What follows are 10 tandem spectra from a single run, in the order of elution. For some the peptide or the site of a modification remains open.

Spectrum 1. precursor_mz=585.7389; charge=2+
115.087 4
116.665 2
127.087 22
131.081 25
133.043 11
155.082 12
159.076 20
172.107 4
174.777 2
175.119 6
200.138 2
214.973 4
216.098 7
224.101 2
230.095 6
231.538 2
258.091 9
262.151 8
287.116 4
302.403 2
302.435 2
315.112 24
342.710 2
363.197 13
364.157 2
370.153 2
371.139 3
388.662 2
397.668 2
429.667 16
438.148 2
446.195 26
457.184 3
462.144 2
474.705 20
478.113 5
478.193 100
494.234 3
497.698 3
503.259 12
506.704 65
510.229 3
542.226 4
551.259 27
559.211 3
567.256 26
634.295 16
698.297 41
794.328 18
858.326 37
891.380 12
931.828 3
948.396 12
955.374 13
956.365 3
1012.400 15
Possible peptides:
1) SAGPC[+57.0215]MGM[+15.9949]TSR [0.60]
2) SAGPC[+57.0215]M[+15.9949]GMTSR [0.40]
These differ only in where the modification sits.
Measured neutral mass: 1169.463 Da
Marked peaks under the best match: 127.087 int. GP-28 | 131.081 a2 | 133.043 imm C(cam) | 155.082 int. GP | 159.076 b2 | 175.119 y1 | 216.098 b3 | 230.095 int. PC[+57.0215]-28 | 258.091 int. PC[+57.0215] | 262.151 y2 | 315.112 int. GPC[+57.0215] | 363.197 y3 | 397.668 y7-64^2 | 429.667 y7^2 | 446.195 y8-64^2 | 474.705 y9-64^2 | 478.193 y8^2 | 497.698 y9-18^2 | 503.259 y5-64 | 506.704 y9^2 | 510.229 y4 | 542.226 y10^2 | 567.256 y5 | 634.295 y6-64 | 698.297 y6 | 794.328 y7-64 | 858.326 y7 | 891.380 y8-64 | 948.396 y9-64 | 955.374 y8 | 1012.400 y9

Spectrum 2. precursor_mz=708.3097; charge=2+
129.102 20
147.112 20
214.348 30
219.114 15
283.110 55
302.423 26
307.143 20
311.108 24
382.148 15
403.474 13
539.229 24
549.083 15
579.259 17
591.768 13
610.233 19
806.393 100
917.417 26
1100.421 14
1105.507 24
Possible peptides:
1) M[+15.9949]YGNQPGLTMC[+57.0215]K [0.90]
PTMs: oxidation on M1 and carbamidomethylation on C11; Measured neutral mass: 1414.605 Da; Termini: one end was not made by the enzyme
Marked peaks: 129.102 y1-18 | 147.112 y1 | 283.110 a2 | 307.143 y2 | 311.108 b2 | 539.229 y4 | 610.233 b5 | 806.393 y7 | 917.417 y8-17 | 1105.507 y10

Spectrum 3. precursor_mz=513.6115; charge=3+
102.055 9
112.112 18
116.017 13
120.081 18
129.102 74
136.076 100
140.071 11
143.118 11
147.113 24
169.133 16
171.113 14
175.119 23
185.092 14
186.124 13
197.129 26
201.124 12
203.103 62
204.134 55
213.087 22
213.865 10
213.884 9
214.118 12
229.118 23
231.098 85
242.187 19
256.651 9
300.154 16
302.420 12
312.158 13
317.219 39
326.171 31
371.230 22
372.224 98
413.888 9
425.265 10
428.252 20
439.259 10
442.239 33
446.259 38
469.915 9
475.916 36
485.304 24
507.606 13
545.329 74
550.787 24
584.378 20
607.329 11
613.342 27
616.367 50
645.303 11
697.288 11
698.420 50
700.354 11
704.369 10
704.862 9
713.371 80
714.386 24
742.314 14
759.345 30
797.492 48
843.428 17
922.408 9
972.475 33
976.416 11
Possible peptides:
1) [+26.0157]-IGEIKEETTSHLR [0.40]
Measured neutral mass: 1537.813 Da
Marked peaks: 102.055 imm E | 112.112 a1 | 169.133 a2 | 175.119 y1 | 197.129 b2 | 256.651 y4^2 | 326.171 b3 | 425.265 y3 | 439.259 b4 | 507.606 parent-18^3 | 550.787 y9^2 | 607.329 y10^2 | 613.342 y5 | 700.354 y12^2 | 714.386 y6 | 843.428 y7 | 972.475 y8

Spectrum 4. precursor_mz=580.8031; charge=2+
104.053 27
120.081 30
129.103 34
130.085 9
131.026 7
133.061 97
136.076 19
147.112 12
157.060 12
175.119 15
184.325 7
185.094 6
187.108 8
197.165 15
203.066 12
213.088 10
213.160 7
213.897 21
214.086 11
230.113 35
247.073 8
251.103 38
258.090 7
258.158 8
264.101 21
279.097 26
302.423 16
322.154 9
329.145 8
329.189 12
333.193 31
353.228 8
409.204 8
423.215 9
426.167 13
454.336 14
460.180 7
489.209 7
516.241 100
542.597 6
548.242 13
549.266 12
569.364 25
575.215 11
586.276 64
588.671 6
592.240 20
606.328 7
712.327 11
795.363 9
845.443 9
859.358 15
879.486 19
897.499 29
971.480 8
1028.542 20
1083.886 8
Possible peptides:
1) KIVLDPSGSMN [0.75]
Measured neutral mass: 1159.592 Da
Marked peaks: 104.053 imm M | 133.061 y1 | 247.073 y2-17 | 264.101 y2 | 329.145 int. PSGS | 454.336 b4 | 569.364 b5 | 575.215 y6-17 | 592.240 y6 | 879.486 b9-18 | 897.499 b9 | 1028.542 b10

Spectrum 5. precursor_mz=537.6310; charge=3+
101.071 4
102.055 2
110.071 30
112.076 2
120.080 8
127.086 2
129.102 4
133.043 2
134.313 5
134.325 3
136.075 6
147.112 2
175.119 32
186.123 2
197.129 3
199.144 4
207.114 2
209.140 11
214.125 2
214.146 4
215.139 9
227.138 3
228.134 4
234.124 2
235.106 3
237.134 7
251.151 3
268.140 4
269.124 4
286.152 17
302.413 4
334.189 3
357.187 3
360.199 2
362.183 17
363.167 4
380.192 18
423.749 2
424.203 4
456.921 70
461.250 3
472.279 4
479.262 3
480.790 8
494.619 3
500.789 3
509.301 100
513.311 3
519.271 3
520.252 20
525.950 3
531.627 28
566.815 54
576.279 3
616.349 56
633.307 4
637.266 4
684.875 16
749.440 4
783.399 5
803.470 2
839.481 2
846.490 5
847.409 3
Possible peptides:
1) ELHVDGPPPRPQLR [0.99]
PTMs: none; Measured neutral mass: 1609.871 Da; Termini: one end was not made by the enzyme
Marked peaks: 101.071 imm Q | 102.055 a1 | 110.071 imm H | 175.119 y1 | 209.140 int. HV-28 | 215.139 a2 | 237.134 int. HV | 251.151 int. LH | 362.183 b3-18 | 380.192 b3 | 423.749 y7-17^2 | 456.921 y12^3 | 461.250 b4-18 | 472.279 y8-17^2 | 479.262 b4 | 480.790 y8^2 | 494.619 y13^3 | 500.789 y9-17^2 | 509.301 y9^2 | 513.311 y4 | 531.627 parent-18^3 | 566.815 y10^2 | 576.279 b5-18 | 616.349 y11^2 | 684.875 y12^2 | 749.440 y6-17 | 846.490 y7-17

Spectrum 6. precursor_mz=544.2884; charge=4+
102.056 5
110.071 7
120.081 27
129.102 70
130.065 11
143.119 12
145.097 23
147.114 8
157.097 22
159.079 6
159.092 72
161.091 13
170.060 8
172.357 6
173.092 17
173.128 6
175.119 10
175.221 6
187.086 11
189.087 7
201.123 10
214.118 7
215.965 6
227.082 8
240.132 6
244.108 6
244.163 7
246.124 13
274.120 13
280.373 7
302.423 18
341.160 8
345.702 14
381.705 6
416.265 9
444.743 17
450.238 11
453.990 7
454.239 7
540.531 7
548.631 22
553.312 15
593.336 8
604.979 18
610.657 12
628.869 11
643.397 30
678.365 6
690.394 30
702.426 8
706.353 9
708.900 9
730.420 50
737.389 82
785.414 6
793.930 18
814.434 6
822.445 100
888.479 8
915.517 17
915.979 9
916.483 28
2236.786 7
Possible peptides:
1) GVTSWGLGC[+57.0215]ARPNKPGVYVR [0.90]
PTMs: carbamidomethylation on C9; Measured neutral mass: 2173.124 Da; Termini: one end was not made by the enzyme
Marked peaks: 129.102 a2 | 157.097 b2 | 159.092 imm W | 161.091 int. TS-28 | 173.128 int. VT-28 | 175.119 y1 | 189.087 int. TS | 201.123 int. VT | 240.132 b3-18 | 244.108 int. WG | 246.124 int. SW-28 | 274.120 int. SW | 345.702 y6^2 | 548.631 y15^3 | 593.336 y5 | 610.657 y16^3 | 628.869 y11^2 | 690.394 y6 | 737.389 y13^2 | 785.414 y14-17^2 | 793.930 y14^2 | 822.445 y15^2

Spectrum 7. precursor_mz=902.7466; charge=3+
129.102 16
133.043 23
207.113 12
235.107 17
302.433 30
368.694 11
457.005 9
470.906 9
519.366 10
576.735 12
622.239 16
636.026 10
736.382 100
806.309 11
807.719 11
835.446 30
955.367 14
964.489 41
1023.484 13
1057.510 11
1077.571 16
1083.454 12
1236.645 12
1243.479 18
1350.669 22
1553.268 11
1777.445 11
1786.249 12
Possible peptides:
1) KC[+57.0215]SYTEDAQC[+57.0215]IDGTIEVPK[+57.0215]C[+57.0215]FK [0.35]
Measured neutral mass: 2705.218 Da
Marked peaks: 129.102 y1-18 | 133.043 imm C(cam) | 368.694 y5^2 | 622.239 b10^2 | 736.382 y5 | 835.446 y6 | 955.367 b8 | 964.489 y7 | 1077.571 y8 | 1083.454 b9 | 1243.479 b10 | 1350.669 y11

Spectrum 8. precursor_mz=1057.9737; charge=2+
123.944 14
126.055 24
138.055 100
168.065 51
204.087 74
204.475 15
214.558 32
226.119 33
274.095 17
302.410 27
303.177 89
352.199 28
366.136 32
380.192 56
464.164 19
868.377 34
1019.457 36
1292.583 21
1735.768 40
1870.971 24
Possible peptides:
1) PGPQPWC[+57.0215]ATTPNFDQDQR [0.60]
Measured neutral mass: 2113.933 Da
Marked peaks: 303.177 y2 | 352.199 a4 | 380.192 b4 | 868.377 y14^2 | 1019.457 y8 | 1292.583 y11

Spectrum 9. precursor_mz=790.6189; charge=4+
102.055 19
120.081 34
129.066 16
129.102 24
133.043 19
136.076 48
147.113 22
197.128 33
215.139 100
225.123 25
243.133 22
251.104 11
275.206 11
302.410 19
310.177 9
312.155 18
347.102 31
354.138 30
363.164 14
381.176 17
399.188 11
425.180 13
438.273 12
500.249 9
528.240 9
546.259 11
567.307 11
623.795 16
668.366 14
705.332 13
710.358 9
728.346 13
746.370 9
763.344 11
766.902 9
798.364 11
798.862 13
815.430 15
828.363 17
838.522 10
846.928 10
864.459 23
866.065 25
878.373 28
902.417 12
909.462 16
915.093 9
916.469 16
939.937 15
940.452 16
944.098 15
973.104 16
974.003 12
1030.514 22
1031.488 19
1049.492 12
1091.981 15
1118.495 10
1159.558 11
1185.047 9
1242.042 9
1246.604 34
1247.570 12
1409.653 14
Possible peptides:
1) ELSSFIDK[+57.0215]GQELC[+57.0215]ADYSENTFTEYKK [0.65]
2) ELSSFID[+57.0215]KGQELC[+57.0215]ADYSENTFTEYKK [0.05]
These differ only in where the modification sits.
Measured neutral mass: 3158.446 Da
Marked peaks under the best match: 102.055 a1 | 120.081 imm F | 129.102 y1-18 | 133.043 imm C(cam) | 136.076 imm Y | 147.113 y1 | 215.139 a2 | 225.123 b2-18 | 243.133 b2 | 251.104 int. YS | 275.206 y2 | 312.155 b3-18 | 347.102 int. C[+57.0215]AD | 363.164 int. NTF | 399.188 b4-18 | 438.273 y3 | 546.259 b5-18 | 567.307 y4 | 623.795 y10^2 | 668.366 y5 | 705.332 y11^2 | 798.364 y13^2 | 798.862 y13^2 13C | 815.430 y6 | 828.363 y20^3 | 866.065 y21^3 | 878.373 y14^2 | 915.093 y22^3 | 916.469 y7 | 944.098 y23^3 | 973.104 y24^3 | 1030.514 y8 | 1091.981 y18^2 | 1159.558 y9 | 1242.042 y20^2 | 1246.604 y10 | 1409.653 y11

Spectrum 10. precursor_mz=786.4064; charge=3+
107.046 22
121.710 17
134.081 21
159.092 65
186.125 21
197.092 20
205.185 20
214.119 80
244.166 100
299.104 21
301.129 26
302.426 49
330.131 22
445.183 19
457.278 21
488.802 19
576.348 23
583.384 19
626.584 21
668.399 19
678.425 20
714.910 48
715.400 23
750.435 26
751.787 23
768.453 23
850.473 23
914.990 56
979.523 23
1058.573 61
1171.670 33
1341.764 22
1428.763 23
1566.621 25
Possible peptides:
1) VNWEEEAASGLLTSLK[+57.0215]DNVPK [0.65]
2) VNWEEEAASGLLTSLKD[+57.0215]NVPK [0.05]
These differ only in where the modification sits.
Measured neutral mass: 2356.197 Da
Marked peaks under the best match: 159.092 imm W | 186.125 a2 | 197.092 b2-17 | 214.119 b2 | 244.166 y2 | 301.129 int. NW | 330.131 int. EEA | 457.278 y4 | 714.910 y13^2 | 750.435 y14^2 | 850.473 y16^2 | 914.990 y17^2 | 979.523 y18^2 | 1058.573 y9 | 1171.670 y10 | 1341.764 y12

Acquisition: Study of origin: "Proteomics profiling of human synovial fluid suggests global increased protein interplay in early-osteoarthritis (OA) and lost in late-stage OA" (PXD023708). The sample was obtained from Homo sapiens. Recorded for this sample: material: synovial fluid; clinical group: knee osteoarthritis. Digestion of the proteins employed trypsin. MS instrument: Q Exactive HF-X | fragmentation: HCD.